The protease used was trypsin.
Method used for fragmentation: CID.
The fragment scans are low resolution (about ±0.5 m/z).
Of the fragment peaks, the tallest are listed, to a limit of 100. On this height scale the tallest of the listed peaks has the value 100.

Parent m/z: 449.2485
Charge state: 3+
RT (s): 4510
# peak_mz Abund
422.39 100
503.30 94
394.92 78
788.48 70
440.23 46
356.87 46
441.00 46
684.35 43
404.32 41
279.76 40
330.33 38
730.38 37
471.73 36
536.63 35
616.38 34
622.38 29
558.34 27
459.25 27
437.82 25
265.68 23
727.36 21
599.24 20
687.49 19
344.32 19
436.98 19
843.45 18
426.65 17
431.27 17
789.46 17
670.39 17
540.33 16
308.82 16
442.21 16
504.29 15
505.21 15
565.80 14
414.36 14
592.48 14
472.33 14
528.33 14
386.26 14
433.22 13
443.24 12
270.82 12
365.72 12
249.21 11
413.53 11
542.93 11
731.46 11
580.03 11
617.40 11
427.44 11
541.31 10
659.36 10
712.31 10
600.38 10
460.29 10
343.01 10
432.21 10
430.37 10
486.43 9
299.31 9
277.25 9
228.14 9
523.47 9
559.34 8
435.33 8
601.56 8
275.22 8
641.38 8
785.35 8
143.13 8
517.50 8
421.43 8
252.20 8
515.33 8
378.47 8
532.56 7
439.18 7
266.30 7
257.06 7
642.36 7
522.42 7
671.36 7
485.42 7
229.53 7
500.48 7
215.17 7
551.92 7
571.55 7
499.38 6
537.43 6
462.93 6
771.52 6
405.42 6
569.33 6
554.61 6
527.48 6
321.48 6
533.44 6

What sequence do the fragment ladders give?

For the precursor at m/z 449.2485 in charge state 3+, the neutral mass is 1344.724 Da.

Reading from the C-terminal end, the y series starts at water plus a proton (19.018):
y2 275.22: +256.20 = perhaps K/Q + K/Q
y3 404.32: +129.10 = E
y4 503.30: +98.98 = V
y5 616.38: +113.08 = L/I
y6 687.49: +71.11 = A
y7 788.48: +100.99 = T
From the last y ion up to MH+: 557.25 = a gap (residues unknown)

The b series is read from the N-terminus and starts from a proton (1.007):
b 459.25: +458.24 = a gap (residues unknown)
b 558.34: +99.09 = V
b 659.36: +101.02 = T
b 730.38: +71.02 = A
b 843.45: +113.07 = L/I

What the steps support is [458.24]VTALVE[256.20]; they leave the rest open. L stands for leucine or isoleucine, which have the same mass.

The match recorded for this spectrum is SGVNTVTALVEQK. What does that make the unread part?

SGVNT weighs 458.213, for the gap of 458.24.
QK weighs 256.154, for the gap of 256.20.
Total: 1344.725 Da calculated, 1344.724 Da from the precursor.

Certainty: 99%
Peaks accounted for:
* 252.20 = y4 2+
* 275.22 = y2
* 279.76 = b6 2+
* 330.33 = b7 2+
* 344.32 = y6 2+
* 356.87 = b8-H2O 2+
* 365.72 = b8 2+
* 394.92 = y7 2+
* 404.32 = y3
* 405.42 = y3 isotope
* 422.39 = b9 2+
* 431.27 = a5
* 459.25 = b5
* 460.29 = b5 isotope
* 462.93 = b10-H2O 2+
* 471.73 = b10 2+
* 503.30 = y4
* 504.29 = y4 isotope
* 536.63 = b11 2+
* 540.33 = b6-H2O
* 551.92 = y10 2+
* 558.34 = b6
* 559.34 = b6 isotope
* 616.38 = y5
* 617.40 = y5 isotope
* 641.38 = b7-H2O
* 659.36 = b7
* 687.49 = y6
* 730.38 = b8
* 731.46 = b8 isotope
* 788.48 = y7
* 789.46 = y7 isotope
* 843.45 = b9